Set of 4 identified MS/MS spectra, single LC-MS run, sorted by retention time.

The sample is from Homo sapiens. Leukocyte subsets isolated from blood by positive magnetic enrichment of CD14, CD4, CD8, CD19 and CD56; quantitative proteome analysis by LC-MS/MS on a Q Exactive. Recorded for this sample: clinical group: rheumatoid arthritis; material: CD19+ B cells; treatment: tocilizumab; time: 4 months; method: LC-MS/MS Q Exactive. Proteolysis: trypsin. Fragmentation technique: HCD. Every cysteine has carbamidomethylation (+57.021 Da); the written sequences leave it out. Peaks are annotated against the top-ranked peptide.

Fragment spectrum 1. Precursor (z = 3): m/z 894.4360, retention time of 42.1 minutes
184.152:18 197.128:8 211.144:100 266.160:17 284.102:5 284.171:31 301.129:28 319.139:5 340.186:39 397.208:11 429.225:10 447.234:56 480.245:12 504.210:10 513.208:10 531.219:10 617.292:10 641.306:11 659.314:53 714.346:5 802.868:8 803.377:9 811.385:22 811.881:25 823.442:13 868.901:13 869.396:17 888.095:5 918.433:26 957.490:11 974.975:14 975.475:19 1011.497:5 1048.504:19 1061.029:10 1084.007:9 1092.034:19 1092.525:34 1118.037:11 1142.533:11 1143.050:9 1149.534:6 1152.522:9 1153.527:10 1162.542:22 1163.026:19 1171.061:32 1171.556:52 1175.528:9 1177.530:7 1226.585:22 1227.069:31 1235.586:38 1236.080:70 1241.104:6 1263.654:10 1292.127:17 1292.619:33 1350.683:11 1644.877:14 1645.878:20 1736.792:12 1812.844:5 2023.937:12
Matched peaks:
284.17  y2
447.23  y3
659.31  y5
1152.52  y9
811.39  y13 2+
1736.79  y14
868.90  y14 2+
918.43  y15 2+
974.98  y16 2+
1048.50  y17 2+
1092.03  y18 2+
1171.06  y20 2+
1235.59  y21 2+
1292.13  y22 2+
211.14  b2
340.19  b3
397.21  b4
1011.50  b18 2+
266.16  y2-H2O
429.23  y3-H2O
641.31  y5-H2O
802.87  y13-NH3 2+
1162.54  y20-NH3 2+
1226.59  y21-H2O 2+
1227.07  y21-NH3 2+
480.25  b5-H2O
714.35  b7-H2O
888.10  precursor-H2O 3+
197.13  VP internal
301.13  YH internal
513.21  PDYH internal
803.38  y13-NH3 2+ isotope
811.88  y13 2+ isotope
869.40  y14 2+ isotope
975.48  y16 2+ isotope
1153.53  y9 isotope
1171.56  y20 2+ isotope
1236.08  y21 2+ isotope
1292.62  y22 2+ isotope
Putative peptide: PLEGTSFIVDQANRPHCVPDYHK at M+1 [strong]
Modifications: only the fixed ones
Source protein: Zyxin (ZYX, Q15942)
Precursor neutral mass: 2680.286 Da (M+1 peak)

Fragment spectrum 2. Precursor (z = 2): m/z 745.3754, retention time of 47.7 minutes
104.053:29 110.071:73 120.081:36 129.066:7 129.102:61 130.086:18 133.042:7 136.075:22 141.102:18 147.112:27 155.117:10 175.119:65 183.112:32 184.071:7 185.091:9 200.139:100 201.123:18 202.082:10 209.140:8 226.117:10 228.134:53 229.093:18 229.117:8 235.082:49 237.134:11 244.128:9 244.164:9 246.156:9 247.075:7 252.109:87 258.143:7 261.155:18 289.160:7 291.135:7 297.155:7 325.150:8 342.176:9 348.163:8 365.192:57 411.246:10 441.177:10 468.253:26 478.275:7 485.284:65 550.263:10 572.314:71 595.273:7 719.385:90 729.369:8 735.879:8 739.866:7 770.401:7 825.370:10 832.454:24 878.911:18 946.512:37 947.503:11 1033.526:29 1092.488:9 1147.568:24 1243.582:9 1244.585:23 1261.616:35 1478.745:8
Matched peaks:
175.12  y1
289.16  y2
485.28  y4
572.31  y5
719.39  y6
832.45  y7
946.51  y8
1033.53  y9
1147.57  y10
1261.62  y11
228.13  b2
342.18  b3
468.25  y4-NH3
1244.59  y11-NH3
325.15  b3-NH3
200.14  a2
735.88  precursor-H2O 2+
184.07  NS-H2O internal
185.09  SP internal
202.08  NS internal
229.09  NN internal
120.08  immonium F
Putative peptide: NLNNSNLFSPVNR at M+1 [strong]
Modifications: none
Source protein: Nuclear pore complex protein Nup98-Nup96 (NUP98, P52948)
Precursor neutral mass: 1488.736 Da (M+1 peak)

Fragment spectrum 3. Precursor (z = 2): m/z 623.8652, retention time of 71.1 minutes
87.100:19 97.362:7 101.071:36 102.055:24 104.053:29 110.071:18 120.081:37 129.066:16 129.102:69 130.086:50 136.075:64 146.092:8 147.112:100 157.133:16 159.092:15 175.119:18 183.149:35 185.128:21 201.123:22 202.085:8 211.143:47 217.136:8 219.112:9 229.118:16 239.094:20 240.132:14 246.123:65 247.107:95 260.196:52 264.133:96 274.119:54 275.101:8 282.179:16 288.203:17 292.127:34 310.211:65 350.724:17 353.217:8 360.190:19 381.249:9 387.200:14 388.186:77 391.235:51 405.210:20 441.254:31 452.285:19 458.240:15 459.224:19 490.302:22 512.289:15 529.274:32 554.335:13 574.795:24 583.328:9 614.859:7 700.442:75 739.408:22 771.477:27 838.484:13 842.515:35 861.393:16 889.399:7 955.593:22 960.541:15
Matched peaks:
147.11  y1
260.20  y2
391.24  y3
490.30  y4
700.44  y6
350.72  y6 2+
771.48  y7
842.52  y8
955.59  y9
292.13  b2
405.21  b3
129.10  y1-H2O
130.09  y1-NH3
274.12  b2-H2O
275.10  b2-NH3
387.20  b3-H2O
388.19  b3-NH3
458.24  b4-H2O
459.22  b4-NH3
529.27  b5-H2O
739.41  b7-H2O
838.48  b8-H2O
101.07  a1
264.13  a2
614.86  precursor-H2O 2+
157.13  LA-CO internal
183.15  PL-CO internal
185.13  LA internal
211.14  PL internal
240.13  AAP internal
282.18  APL internal
310.21  PLV internal
353.22  LAAP internal
381.25  APLV internal
441.25  PLVM internal
554.34  PLVML internal
104.05  immonium M
136.08  immonium Y
Putative peptide: QYLAAPLVMLK [very strong]
Modifications: none
Mass error: +0.3 ppm
Source protein: Polyunsaturated fatty acid lipoxygenase ALOX12 (ALOX12, P18054)
Precursor neutral mass: 1245.716 Da

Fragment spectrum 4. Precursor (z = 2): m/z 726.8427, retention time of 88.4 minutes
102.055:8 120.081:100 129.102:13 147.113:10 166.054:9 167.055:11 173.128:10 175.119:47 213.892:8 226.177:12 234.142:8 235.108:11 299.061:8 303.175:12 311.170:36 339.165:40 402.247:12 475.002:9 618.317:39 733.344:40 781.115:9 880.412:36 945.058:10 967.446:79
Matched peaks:
175.12  y1
303.18  y2
402.25  y3
618.32  y5
733.34  y6
880.41  y7
967.45  y8
339.17  b3
311.17  a3
235.11  FS internal
102.06  immonium E
120.08  immonium F
Putative peptide: [-17.0265]-QNLFSFDSEVQR [very strong]
Modifications: cyclisation to pyroglutamate on the N-terminus
Mass error: +1.9 ppm
Source protein: Dedicator of cytokinesis protein 11 (DOCK11, Q5JSL3)
Precursor neutral mass: 1451.671 Da